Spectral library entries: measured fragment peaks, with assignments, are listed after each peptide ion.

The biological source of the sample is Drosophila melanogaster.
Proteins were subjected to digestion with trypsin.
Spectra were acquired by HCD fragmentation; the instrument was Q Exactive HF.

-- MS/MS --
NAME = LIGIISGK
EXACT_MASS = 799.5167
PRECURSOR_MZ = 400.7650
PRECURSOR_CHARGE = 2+
m/z,rel_int,Annotation
86.097,100,immonium L/I
199.181,53,a2
303.492,35,
574.358,28,y6
291.167,27,y3
120.081,16,
404.251,16,y4
72.081,14,
231.113,14,
129.103,12,y1-H2O
147.113,11,y1
70.066,10,
84.081,9,immonium K-NH3
102.055,9,
130.086,8,y1-NH3
204.135,7,y2
246.181,7,
227.176,6,b2
164.707,5,
123.711,5,
249.123,5,
108.730,4,
142.016,4,
284.195,4,b3
371.231,4,int(GIIS)
63.857,4,
175.117,4,
80.983,3,
393.988,3,
207.560,3,
ID confidence: 99%

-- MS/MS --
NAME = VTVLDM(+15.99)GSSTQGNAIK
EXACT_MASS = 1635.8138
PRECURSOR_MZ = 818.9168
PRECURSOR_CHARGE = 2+
m/z,rel_int,Annotation
1224.561,100,y12
282.184,94,b3-H2O
962.490,91,y10
1160.549,69,
1109.520,43,y11
303.465,42,
201.125,41,b2
905.475,37,y9
502.300,35,y5
218.334,35,
173.129,34,a2
183.114,33,b2-H2O
218.356,31,
1273.646,30,y13-CH4SO
1337.634,30,y13
1225.532,30,
731.409,28,y7
303.507,26,
786.357,25,
1045.538,22,y11-CH4SO
260.198,22,y2
1436.756,20,
506.713,17,
328.183,17,
300.192,16,b3
679.037,16,
115.552,16,
538.255,16,
589.572,16,
930.098,15,
140.074,15,
ID confidence: 99%

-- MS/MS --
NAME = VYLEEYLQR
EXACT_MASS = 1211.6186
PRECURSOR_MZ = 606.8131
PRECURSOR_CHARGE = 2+
m/z,rel_int,Annotation
950.499,100,y7
86.097,80,immonium L/I
837.412,71,y6
867.451,58,
235.145,57,a2
136.076,53,immonium Y
696.401,40,
263.140,39,b2
708.371,34,y5
303.485,30,
626.308,20,
1113.552,19,y8
579.330,18,y4
434.228,12,
811.431,12,
175.120,12,y1
270.146,11,
143.082,9,
243.134,9,int(LE)
810.426,9,
370.200,9,
405.716,8,
161.093,7,
303.179,7,y2
819.396,7,y6-H2O
249.161,6,int(YL-CO)
108.739,6,
86.103,6,
242.150,6,int(LQ)
142.025,6,
313.653,6,
739.391,6,
697.395,6,
500.284,5,
372.177,5,int(LEE)
120.082,5,
498.232,5,
644.392,5,
123.720,5,
215.140,5,int(LE-CO)
164.715,5,
232.129,5,
740.383,5,
105.607,5,
277.154,4,int(YL)
110.072,4,
199.183,4,
149.100,4,
93.043,4,
278.366,4,
85.917,4,
217.370,4,
114.019,4,
214.154,4,int(LQ-CO)
94.005,4,
86.092,2,
ID confidence: 90%